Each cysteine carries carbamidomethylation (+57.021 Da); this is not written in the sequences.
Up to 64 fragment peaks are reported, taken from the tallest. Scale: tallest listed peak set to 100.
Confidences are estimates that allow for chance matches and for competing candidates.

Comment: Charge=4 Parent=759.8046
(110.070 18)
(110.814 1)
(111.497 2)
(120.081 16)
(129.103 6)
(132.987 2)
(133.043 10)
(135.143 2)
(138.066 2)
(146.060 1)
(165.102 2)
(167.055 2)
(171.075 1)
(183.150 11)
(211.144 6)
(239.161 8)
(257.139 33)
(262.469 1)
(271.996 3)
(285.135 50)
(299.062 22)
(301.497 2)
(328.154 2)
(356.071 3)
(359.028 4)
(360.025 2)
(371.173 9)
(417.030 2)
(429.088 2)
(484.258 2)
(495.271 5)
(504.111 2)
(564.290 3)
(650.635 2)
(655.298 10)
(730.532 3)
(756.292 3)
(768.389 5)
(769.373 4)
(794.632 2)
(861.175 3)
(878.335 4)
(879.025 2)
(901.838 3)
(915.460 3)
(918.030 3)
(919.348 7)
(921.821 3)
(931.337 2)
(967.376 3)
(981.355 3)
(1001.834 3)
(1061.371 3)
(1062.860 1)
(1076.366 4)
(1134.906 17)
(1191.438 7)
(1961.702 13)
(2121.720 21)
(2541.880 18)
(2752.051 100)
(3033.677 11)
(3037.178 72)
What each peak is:
756.292: y6+
1961.702: y15+
981.355: y15++
2121.720: y16+
1061.371: y16++
1134.906: y17++
1191.438: y18++
794.632: y18+++
2541.880: y19+
2752.051: y21+
918.030: y21+++
285.135: b2+
495.271: b4+
655.298: b5+
328.154: b5++
768.389: b6+
915.460: b7+
257.139: a2+
183.150: int PI-CO
211.144: int PI
371.173: int PIC
484.258: int PICI
110.070: Imm-H
120.081: Imm-F
133.043: Imm-C(cam)
Candidate sequences:
  HFPICIFCCGCCHRSKCGMCCKT [90%]
Modified residues: only the fixed ones | Monoisotopic mass: 3035.1855 Da | Intensity explained: 64% | Bonds covered: 7 of 22 | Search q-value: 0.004 | Protein's organism: Homo sapiens | Stretches of unproven order: H1-F2, P3-I4, C9-C17, G18-T23

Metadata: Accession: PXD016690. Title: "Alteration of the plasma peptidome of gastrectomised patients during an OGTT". Organism: Homo sapiens. The study asks how gastric surgery changes the plasma gut hormone response to an oral glucose tolerance test. Plasma from gastrectomised and control individuals was profiled by peptidomics to monitor insulin and incretin peptides together. The sample: material: blood plasma; extract: acetonitrile precipitation and HLB solid-phase extraction (peptides). Which protease was used? None; the peptides were measured undigested. Recorded on Q Exactive.